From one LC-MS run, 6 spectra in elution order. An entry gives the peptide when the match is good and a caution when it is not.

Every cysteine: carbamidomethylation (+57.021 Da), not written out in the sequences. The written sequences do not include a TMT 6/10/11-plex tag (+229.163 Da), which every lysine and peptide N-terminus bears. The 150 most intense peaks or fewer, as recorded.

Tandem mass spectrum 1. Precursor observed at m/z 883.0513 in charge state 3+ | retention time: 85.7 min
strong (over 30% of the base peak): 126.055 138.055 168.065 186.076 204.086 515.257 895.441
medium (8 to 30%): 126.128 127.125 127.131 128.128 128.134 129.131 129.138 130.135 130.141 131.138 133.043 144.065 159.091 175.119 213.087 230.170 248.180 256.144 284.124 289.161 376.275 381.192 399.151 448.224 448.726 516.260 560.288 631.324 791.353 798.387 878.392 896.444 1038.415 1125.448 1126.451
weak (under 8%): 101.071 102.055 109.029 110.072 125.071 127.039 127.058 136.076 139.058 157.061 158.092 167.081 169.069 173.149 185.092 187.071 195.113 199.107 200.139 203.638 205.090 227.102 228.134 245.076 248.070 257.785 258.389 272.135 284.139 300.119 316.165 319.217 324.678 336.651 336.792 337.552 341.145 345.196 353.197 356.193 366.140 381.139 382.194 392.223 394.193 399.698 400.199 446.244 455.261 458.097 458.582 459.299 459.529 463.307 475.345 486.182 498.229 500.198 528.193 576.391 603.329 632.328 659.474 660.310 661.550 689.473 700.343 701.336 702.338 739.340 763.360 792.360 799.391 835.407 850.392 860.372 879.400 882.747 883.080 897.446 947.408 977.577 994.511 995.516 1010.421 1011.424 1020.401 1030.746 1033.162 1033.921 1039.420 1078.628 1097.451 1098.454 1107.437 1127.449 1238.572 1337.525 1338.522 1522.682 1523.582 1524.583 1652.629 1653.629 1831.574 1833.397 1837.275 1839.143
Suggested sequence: SENACSCSPDADEVPPWPENR via the M+1 peak - 0.99
Residues whose order the peaks leave open: S1-E2, P9-D10, P18-E19
Ions assigned: 895.441: y7, 515.257: y4, 448.224: y7++, 896.444: y7 iso1, 130.135: reporter ion, 131.138: reporter ion, 159.091: imm W, 399.151: int(PDAD), 230.170: intact tag, 127.131: reporter ion, 129.131: reporter ion, 128.134: reporter ion, 631.324: b4, 129.138: reporter ion, 126.128: reporter ion, 798.387: y6, 128.128: reporter ion, 791.353: b5, 289.161: y2, 1125.448: b8, 127.125: reporter ion, 448.726: y7++ iso1, 1038.415: b7, 878.392: b6, 516.260: y4 iso1, 130.141: reporter ion, 175.119: y1, 560.288: b3, 133.043: imm C(cam), 381.192: int(PPW), 284.124: int(PDA), 1126.451: b8 iso1, 399.698: y6++, 701.336: y5, 1010.421: a7, 528.193: int(PDADE), 1097.451: a8, 498.229: y4-NH3, 799.391: y6 iso1, 603.329: a4, 879.400: b6 iso1, 1039.420: b7 iso1, 763.360: a5, 446.244: b2, 1337.525: b10, 300.119: int(SPD), 632.328: b4 iso1, 1107.437: b8-H2O, 272.135: y2-NH3, 400.199: y6++ iso1, 1652.629: b13, 792.360: b5 iso1, 994.511: y8, 1653.629: b13 iso1, 860.372: b6-H2O, 1523.582: b12, 897.446: y7 iso2, 1011.424: a7 iso1, 1338.522: b10 iso1, 158.092: y1-NH3, 702.338: y5 iso1, 1020.401: b7-H2O, 1524.583: b12 iso1, 102.055: imm E, 850.392: a6, 341.145: int(PEN), 995.516: y8 iso1, 1238.572: y10, 1127.449: b8 iso2, 1098.454: a8 iso1, 382.194: int(PPW) iso1

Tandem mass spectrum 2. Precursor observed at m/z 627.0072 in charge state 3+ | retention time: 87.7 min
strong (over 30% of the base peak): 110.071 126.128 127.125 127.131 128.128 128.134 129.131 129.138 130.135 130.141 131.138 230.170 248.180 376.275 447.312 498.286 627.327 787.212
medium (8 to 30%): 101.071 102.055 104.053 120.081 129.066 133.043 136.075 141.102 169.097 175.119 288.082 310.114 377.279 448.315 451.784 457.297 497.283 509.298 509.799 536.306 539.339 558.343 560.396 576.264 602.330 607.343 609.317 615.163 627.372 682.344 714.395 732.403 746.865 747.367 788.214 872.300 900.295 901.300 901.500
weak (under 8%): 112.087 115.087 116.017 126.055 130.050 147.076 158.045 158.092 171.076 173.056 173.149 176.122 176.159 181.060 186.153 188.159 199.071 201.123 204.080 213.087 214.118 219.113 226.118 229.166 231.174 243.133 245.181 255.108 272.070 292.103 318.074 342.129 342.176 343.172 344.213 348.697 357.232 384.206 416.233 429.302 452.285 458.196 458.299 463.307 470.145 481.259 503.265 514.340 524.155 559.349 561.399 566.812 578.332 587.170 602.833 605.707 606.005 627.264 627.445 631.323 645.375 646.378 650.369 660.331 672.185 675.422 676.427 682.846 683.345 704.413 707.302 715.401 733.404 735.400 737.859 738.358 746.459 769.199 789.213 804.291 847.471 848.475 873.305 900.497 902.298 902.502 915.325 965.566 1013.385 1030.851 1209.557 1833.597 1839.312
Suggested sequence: NLTSSPAMN[+0.9840]GDLAK via the M+1 peak - 0.90
Residues whose order the peaks leave open: P6-A7, N9-G10
Ions assigned: 127.131: reporter ion, 128.128: reporter ion, 230.170: intact tag, 129.138: reporter ion, 376.275: y1, 128.134: reporter ion, 130.135: reporter ion, 129.131: reporter ion, 126.128: reporter ion, 127.125: reporter ion, 130.141: reporter ion, 131.138: reporter ion, 447.312: y2, 560.396: y3, 104.053: imm M, 448.315: y2 iso1, 732.403: b5, 558.343: b3, 377.279: y1 iso1, 714.395: b5-H2O, 457.297: b2, 288.082: int(N[+0.9840]GD), 901.500: b7 iso1, 344.213: b1, 561.399: y3 iso1, 900.497: b7, 733.404: b5 iso1, 675.422: y4, 715.401: b5-H2O iso1, 231.174: intact tag iso1, 645.375: b4, 847.471: y6, 848.475: y6 iso1, 559.349: b3 iso1, 429.302: a2, 646.378: b4 iso1, 676.427: y4 iso1, 458.299: b2 iso1, 902.502: b7 iso2, 704.413: a5

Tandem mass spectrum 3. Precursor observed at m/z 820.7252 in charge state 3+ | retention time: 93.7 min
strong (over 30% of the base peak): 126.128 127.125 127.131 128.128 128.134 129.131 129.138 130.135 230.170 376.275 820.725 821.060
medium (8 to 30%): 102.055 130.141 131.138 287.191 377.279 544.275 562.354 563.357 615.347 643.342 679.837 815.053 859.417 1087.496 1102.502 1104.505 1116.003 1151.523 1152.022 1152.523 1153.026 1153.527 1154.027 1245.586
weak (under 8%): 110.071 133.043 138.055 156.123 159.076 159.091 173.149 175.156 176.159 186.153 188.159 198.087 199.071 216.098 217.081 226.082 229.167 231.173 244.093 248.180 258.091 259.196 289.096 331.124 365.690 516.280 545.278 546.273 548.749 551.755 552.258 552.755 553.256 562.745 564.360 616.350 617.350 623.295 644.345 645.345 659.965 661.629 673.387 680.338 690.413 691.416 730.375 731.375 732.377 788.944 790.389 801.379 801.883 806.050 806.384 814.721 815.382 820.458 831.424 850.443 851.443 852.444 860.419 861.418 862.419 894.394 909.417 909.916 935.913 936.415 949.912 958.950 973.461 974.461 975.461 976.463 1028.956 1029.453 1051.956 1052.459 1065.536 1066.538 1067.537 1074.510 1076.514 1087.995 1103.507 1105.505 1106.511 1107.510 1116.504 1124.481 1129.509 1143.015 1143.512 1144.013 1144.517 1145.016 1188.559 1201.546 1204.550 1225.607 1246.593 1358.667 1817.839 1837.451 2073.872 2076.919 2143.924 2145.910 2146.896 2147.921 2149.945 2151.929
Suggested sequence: no peptide assigned

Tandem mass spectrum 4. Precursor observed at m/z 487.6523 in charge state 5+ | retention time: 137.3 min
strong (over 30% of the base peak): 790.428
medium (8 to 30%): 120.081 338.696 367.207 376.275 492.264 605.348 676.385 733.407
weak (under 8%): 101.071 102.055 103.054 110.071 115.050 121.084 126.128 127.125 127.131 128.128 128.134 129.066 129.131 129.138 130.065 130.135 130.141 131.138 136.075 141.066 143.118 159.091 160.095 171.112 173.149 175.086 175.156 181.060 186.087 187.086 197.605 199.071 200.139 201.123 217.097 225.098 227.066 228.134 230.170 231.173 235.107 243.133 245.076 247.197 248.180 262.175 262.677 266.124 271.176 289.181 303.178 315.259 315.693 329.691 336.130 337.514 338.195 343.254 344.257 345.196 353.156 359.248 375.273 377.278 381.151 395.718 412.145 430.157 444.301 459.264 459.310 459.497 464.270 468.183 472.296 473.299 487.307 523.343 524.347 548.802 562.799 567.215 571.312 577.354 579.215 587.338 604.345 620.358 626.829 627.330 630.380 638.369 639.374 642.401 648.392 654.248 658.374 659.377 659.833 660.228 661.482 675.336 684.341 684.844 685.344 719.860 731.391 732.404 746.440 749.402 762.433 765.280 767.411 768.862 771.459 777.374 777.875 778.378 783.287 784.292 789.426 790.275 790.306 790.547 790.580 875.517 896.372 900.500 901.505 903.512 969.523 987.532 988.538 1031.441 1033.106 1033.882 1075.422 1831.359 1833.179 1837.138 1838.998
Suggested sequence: IEWLESHQDADIEDFK via the M+1 peak - 0.99
Residues whose order the peaks leave open: none
Ions assigned: 120.081: imm F, 376.275: y1, 230.170: intact tag, 472.296: b2, 102.055: imm E, 159.091: imm W, 110.071: imm H, 126.128: reporter ion, 523.343: y2, 128.134: reporter ion, 127.125: reporter ion, 658.374: b3, 777.374: b11++, 343.254: b1, 127.131: reporter ion, 129.138: reporter ion, 638.369: y3, 129.131: reporter ion, 777.875: b11++ iso1, 128.128: reporter ion, 130.135: reporter ion, 377.278: y1 iso1, 900.500: b5, 130.141: reporter ion, 684.341: b9++, 315.259: a1, 987.532: b6, 473.299: b2 iso1, 121.084: imm F iso1, 684.844: b9++ iso1, 444.301: a2, 262.175: y2++, 771.459: b4, 131.138: reporter ion, 659.377: b3 iso1, 639.374: y3 iso1, 626.829: b8++, 749.402: y4-H2O, 768.862: b11-NH3++, 524.347: y2 iso1, 901.505: b5 iso1, 630.380: a3, 778.378: b11++ iso2, 430.157: int(QDAD), 719.860: b10++, 627.330: b8++ iso1, 988.538: b6 iso1, 969.523: b6-H2O, 562.799: b7++, 767.411: y4, 685.344: b9++ iso2, 620.358: y3-H2O, 381.151: int(HQD), 353.156: int(SHQ), 468.183: int(SHQD), 231.173: intact tag iso1, 101.071: imm Q, 675.336: b9-H2O++, 359.248: y1-NH3, 160.095: imm W iso1, 262.677: y2++ iso1, 344.257: b1 iso1

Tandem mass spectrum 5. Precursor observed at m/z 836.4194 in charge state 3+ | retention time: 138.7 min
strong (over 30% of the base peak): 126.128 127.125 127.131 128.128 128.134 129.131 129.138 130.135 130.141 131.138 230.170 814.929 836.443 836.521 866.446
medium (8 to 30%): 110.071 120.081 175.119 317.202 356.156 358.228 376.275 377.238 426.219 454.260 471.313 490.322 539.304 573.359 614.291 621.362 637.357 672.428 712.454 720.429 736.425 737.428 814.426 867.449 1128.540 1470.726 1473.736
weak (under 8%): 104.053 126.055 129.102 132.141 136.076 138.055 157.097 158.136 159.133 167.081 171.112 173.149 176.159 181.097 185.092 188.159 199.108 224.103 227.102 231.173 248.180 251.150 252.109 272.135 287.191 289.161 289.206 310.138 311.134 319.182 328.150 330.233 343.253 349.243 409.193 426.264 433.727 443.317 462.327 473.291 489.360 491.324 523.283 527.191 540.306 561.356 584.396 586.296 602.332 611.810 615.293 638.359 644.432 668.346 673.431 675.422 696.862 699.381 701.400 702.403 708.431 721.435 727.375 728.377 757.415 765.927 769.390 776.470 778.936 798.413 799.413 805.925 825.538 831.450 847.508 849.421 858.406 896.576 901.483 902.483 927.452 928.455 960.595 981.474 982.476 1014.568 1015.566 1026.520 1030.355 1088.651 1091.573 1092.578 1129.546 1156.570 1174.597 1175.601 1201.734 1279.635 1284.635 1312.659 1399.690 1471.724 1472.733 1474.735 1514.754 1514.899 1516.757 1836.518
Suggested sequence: FIM[+15.9949]VPSGNMGVFDPTEIHNR via the M+1 peak - 0.99
Residues whose order the peaks leave open: P5-N8
Ions assigned: 230.170: intact tag, 128.128: reporter ion, 127.131: reporter ion, 866.446: y7, 129.138: reporter ion, 130.141: reporter ion, 131.138: reporter ion, 127.125: reporter ion, 130.135: reporter ion, 126.128: reporter ion, 128.134: reporter ion, 129.131: reporter ion, 736.425: b4, 637.357: b3, 867.449: y7 iso1, 490.322: b2, 120.081: imm F, 110.071: imm H, 539.304: y4, 356.156: int(PSGN), 377.238: b1, 672.428: b4-CH4SO, 573.359: b3-CH4SO, 737.428: b4 iso1, 175.119: y1, 426.219: y3, 1128.540: y9, 104.053: imm M, 708.431: a4, 409.193: y3-NH3, 638.359: b3 iso1, 289.161: y2, 849.421: y7-NH3, 981.474: y8, 769.390: y6, 433.727: y7++, 668.346: y5, 1129.546: y9 iso1, 491.324: b2 iso1, 1284.635: y11, 231.173: intact tag iso1, 349.243: a1, 1091.573: b8, 673.431: b4-CH4SO iso1, 272.135: y2-NH3, 462.327: a2, 310.138: int(PTE-H2O), 328.150: int(PTE), 132.141: reporter ion iso1, 1279.635: b10, 540.306: y4 iso1, 1092.578: b8 iso1, 982.476: y8 iso1

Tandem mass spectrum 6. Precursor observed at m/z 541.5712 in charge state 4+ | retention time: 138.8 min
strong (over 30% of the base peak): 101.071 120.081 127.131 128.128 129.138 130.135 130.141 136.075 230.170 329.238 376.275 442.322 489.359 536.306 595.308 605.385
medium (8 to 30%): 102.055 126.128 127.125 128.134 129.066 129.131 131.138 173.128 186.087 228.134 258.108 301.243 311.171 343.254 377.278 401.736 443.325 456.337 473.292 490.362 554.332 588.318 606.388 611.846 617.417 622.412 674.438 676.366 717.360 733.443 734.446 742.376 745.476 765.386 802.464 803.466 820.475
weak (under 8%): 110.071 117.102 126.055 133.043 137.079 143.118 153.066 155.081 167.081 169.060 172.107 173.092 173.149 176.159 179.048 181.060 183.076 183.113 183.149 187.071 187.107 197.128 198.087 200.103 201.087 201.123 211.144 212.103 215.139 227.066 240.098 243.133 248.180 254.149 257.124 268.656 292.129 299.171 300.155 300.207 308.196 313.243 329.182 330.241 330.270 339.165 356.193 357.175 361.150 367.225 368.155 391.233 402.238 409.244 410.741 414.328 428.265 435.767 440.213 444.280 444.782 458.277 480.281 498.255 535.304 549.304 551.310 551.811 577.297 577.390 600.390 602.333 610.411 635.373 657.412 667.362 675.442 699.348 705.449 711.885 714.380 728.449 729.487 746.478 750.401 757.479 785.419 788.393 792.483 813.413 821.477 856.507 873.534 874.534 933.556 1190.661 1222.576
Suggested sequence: VIYQSLEGAVQAGQLK via the M+1 peak - 0.99
Residues whose order the peaks leave open: E7-A9
Ions assigned: 376.275: y1, 442.322: b2, 230.170: intact tag, 489.359: y2, 136.075: imm Y, 129.138: reporter ion, 605.385: b3, 128.128: reporter ion, 127.131: reporter ion, 101.071: imm Q, 329.238: b1, 130.135: reporter ion, 130.141: reporter ion, 674.438: y4, 131.138: reporter ion, 127.125: reporter ion, 126.128: reporter ion, 802.464: b5-H2O, 820.475: b5, 733.443: b4, 128.134: reporter ion, 129.131: reporter ion, 745.476: y5, 228.134: int(VQ), 102.055: imm E, 129.066: int(GA), 258.108: int(EGA), 443.325: b2 iso1, 173.128: int(SL-CO), 186.087: int(GQ), 606.388: b3 iso1, 377.278: y1 iso1, 803.466: b5-H2O iso1, 734.446: b4 iso1, 301.243: a1, 490.362: y2 iso1, 311.171: int(QSL-H2O), 617.417: y3, 257.124: int(QAG), 821.477: b5 iso1, 187.071: int(EG), 873.534: y6, 200.103: int(QA), 675.442: y4 iso1, 746.478: y5 iso1, 600.390: y3-NH3, 657.412: y4-NH3, 201.123: int(SL), 856.507: y6-NH3, 577.390: a3, 300.155: int(LEG), 414.328: a2, 169.060: int(EG-H2O), 299.171: int(AVQ), 243.133: int(LE), 240.098: int(EGA-H2O), 705.449: a4, 183.113: int(SL-H2O), 1190.661: b9, 933.556: b6, 356.193: int(GAVQ), 137.079: imm Y iso1, 357.175: int(EGAV), 728.449: y5-NH3, 172.107: int(QA-CO), 215.139: int(LE-CO), 292.129: int(YQ), 874.534: y6 iso1, 330.241: b1 iso1, 792.483: a5, 329.182: int(QSL)

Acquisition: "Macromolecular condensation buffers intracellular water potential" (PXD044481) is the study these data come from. The biological material was derived from Mus musculus. The sample: material: primary lung fibroblasts; tmt channels: control, hypoosmotic, hyperosmotic, low temperature, high temperature (duplicates) mixed in one run. Digested with trypsin. Precursors were fragmented using HCD; instrument: Q Exactive.